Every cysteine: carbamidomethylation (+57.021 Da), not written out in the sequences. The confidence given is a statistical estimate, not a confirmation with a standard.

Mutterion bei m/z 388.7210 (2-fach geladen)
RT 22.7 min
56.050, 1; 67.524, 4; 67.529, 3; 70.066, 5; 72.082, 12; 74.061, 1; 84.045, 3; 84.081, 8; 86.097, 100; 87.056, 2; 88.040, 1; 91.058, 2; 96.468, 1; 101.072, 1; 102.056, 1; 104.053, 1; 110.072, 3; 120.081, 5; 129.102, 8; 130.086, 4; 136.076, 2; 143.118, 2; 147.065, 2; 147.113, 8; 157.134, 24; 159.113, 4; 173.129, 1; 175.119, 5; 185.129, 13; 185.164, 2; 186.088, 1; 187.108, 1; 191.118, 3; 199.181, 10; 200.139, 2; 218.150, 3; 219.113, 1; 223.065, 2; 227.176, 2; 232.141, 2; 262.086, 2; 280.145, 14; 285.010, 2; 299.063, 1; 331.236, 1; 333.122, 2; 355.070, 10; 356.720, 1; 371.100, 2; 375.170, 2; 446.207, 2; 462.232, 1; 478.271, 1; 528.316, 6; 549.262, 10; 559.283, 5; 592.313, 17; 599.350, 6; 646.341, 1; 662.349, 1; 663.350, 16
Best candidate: LANM(ox)IAK
Probability correct: 99%
Runners-up: none in contention
Modified residues: oxidation on M4
Formula: C33H61N9O10S
Error: +1.6 ppm
Explained intensity: 63%
Bond coverage: 6 of 6
Protein's organism: Pristionchus pacificus
Measured neutral mass: 775.427 Da
Residues whose order the peaks leave open: none
Peak identities: 86.097 Imm-L/I, 157.134 a(2), 592.313 y(5), 663.350 y(6), 185.129 b(2), 129.102 y(1)-18, 84.081 Imm-K-17, 147.113 y(1), 528.316 y(5)-64, 599.350 y(6)-64, 130.086 y(1)-17, 218.150 y(2), 446.207 b(4), 87.056 Imm-N, 262.086 NM(ox) internal, 200.139 y(2)-18, 375.170 NM(ox)I internal, 333.122 ANM(ox) internal, 104.053 Imm-M, 356.720 p-64(2+), 478.271 y(4), 331.236 y(3), 186.088 AN internal

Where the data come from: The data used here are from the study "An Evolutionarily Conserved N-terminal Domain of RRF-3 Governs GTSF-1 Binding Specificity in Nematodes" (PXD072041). Species in the dataset: Caenorhabditis briggsae and Pristionchus pacificus. The sample: material: whole animals (gravid adults); genotype: wild type; treatment: IgG control (rabbit IgG); time: adult; extract: immunoprecipitation. Enzyme used for proteolysis: trypsin. Instrument and fragmentation method: Q Exactive Plus, HCD.